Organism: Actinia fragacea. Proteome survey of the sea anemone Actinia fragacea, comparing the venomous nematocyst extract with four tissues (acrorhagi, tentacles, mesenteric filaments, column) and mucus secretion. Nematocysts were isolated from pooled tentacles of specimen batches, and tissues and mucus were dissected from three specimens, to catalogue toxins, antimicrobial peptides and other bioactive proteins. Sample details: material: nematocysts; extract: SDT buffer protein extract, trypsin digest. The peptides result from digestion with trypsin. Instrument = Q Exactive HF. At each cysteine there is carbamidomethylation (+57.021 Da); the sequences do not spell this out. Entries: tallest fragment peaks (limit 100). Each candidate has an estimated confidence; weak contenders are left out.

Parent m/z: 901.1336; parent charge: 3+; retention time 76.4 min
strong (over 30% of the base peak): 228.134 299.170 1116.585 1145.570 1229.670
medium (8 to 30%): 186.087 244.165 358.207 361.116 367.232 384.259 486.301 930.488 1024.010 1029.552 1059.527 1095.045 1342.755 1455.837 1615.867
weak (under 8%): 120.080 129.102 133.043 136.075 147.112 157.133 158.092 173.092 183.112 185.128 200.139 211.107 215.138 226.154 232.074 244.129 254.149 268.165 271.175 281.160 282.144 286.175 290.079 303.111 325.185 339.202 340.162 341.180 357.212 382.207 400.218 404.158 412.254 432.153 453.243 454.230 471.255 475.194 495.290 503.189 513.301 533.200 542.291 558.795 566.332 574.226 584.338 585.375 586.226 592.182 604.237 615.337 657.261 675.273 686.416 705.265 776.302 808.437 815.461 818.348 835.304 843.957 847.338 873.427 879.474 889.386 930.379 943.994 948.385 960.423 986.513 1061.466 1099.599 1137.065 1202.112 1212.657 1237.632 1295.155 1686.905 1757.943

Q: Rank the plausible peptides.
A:
1. INAITAACEAACLILSVDETVKNPK, 99%

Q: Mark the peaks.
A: 129.102 (y1-H2O); 133.043 (C(cam) immonium); 147.112 (y1); 157.133 (int AI-CO); 158.092 (int NA-CO); 173.092 (int TA); 185.128 (int AI); 186.087 (int NA); 200.139 (a2); 211.107 (b2-NH3); 215.138 (int IT); 226.154 (y2-H2O); 228.134 (b2); 232.074 (int AC); 244.129 (int TAA); 244.165 (y2); 268.165 (int AIT-H2O); 271.175 (a3); 281.160 (b3-H2O); 282.144 (b3-NH3); 286.175 (int AIT); 290.079 (int CE); 299.170 (b3); 303.111 (int AAC); 341.180 (y3-NH3); 357.212 (int AITA); 358.207 (y3); 361.116 (int ACE); 384.259 (a4); 400.218 (int NAIT); 404.158 (int TAAC); 412.254 (b4); 432.153 (int AACE); 486.301 (y4); 495.290 (b5-H2O); 513.301 (b5); 558.795 (y10 2+); 566.332 (b6-H2O); 584.338 (b6); 585.375 (y5); 615.337 (y11 2+); 686.416 (y6); 808.437 (y14 2+); 815.461 (y7); 843.957 (y15 2+); 879.474 (y16 2+); 930.488 (y8); 943.994 (y17 2+); 1024.010 (y18 2+); 1029.552 (y9); 1059.527 (y19 2+); 1095.045 (y20 2+); 1116.585 (y10); 1137.065 (y21-NH3 2+); 1145.570 (y21 2+); 1202.112 (y22 2+); 1229.670 (y11); 1237.632 (y23 2+); 1342.755 (y12); 1455.837 (y13); 1615.867 (y14); 1686.905 (y15); 1757.943 (y16)

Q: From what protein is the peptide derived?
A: T-complex protein 1 subunit eta (LOC116302200, A0A6P8IK41, Actinia tenebrosa), residues 499 to 523.

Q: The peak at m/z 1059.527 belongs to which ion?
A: Peak at m/z 1059.527, assigned y19 2+: the last 19 residues (ACEAACLILSVDETVKNPK), charge 2+.

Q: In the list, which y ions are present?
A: y1, y2, y3, y4, y5, y6, y7, y8, y9, y10, y11, y12, y13, y14, y15, y16, y17, y18, y19, y20, y21, y22 and y23.